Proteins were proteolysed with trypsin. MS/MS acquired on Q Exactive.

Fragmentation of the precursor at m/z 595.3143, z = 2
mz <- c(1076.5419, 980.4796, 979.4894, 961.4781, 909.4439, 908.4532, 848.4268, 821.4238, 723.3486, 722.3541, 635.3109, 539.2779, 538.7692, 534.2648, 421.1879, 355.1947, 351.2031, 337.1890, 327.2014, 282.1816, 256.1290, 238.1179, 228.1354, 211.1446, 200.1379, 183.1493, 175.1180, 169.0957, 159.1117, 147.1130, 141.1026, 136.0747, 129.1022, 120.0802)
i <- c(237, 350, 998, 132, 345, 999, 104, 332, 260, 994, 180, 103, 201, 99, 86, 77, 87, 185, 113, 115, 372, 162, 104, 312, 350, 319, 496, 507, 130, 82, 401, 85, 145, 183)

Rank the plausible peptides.
LPASVSTIMDR [99%]

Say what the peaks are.
internal PA-CO = 141.1026; internal PA = 169.0957; y1 = 175.1180; a2 = 183.1493; b2 = 211.1446; internal PAS-H2O = 238.1179; internal PAS = 256.1290; b3 = 282.1816; b4-H2O = 351.2031; y3 = 421.1879; y4 = 534.2648; y10++ = 538.7692; y5 = 635.3109; y6 = 722.3541; y7 = 821.4238; y8 = 908.4532; y9-H2O = 961.4781; y9 = 979.4894; y10 = 1076.5419

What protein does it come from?
Aminopeptidase N (Anpep, P15684), residues 532 to 542.

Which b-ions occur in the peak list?
b2 and b3.

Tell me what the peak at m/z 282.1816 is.
The signal at m/z 282.1816 is annotated b3: the first 3 residues (LPA), charge 1+.

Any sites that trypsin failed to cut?
Zero missed sites.